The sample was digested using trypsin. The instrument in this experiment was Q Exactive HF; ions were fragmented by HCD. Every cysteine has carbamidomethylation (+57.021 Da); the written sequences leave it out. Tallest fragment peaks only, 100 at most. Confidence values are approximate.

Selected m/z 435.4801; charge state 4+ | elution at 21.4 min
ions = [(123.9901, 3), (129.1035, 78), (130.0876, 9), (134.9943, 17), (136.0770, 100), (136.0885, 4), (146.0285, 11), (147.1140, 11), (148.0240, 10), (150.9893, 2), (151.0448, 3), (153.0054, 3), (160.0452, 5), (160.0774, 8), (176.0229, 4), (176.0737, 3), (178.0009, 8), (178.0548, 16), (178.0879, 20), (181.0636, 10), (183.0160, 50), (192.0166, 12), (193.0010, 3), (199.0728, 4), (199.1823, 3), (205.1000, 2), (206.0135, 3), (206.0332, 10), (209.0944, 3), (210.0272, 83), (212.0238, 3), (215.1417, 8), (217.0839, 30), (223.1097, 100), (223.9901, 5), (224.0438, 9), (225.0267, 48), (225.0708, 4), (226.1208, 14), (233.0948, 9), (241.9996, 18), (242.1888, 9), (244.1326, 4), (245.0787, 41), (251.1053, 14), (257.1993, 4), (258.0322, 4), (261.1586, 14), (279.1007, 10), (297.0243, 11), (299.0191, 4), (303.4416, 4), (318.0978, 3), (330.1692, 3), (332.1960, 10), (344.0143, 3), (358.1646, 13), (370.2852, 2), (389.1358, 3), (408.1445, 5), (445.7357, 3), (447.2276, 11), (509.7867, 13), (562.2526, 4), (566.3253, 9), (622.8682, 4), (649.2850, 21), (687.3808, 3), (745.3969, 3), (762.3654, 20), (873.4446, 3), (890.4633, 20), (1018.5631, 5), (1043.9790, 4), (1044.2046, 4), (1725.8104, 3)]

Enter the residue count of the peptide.
The peptide is 15 residues long.

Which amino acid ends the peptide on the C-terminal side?
K, lysine.

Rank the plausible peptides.
SYDEIIKKLSDDANK
Estimated confidence: 90%

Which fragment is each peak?
129.1035 -> y1-H2O, 130.0876 -> y1-NH3, 136.0770 -> Imm-Y, 147.1140 -> y1, 223.1097 -> a2, 233.0948 -> b2-H2O, 244.1326 -> y2-NH3, 251.1053 -> b2, 261.1586 -> y2, 318.0978 -> SDD internal, 332.1960 -> y3, 358.1646 -> DEI internal, 370.2852 -> IKK internal, 389.1358 -> SDDA internal, 408.1445 -> YDE internal, 445.7357 -> y8++, 447.2276 -> y4, 509.7867 -> y9++, 562.2526 -> y5, 566.3253 -> y10++, 622.8682 -> y11++, 649.2850 -> y6, 762.3654 -> y7, 873.4446 -> y8-NH3, 890.4633 -> y8, 1018.5631 -> y9

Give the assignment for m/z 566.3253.
That peak, m/z 566.3253, is y10++: the last 10 residues (IKKLSDDANK), charge 2+.

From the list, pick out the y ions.
y1, y2, y3, y4, y5, y6, y7, y8, y9, y10 and y11.

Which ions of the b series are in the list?
b2.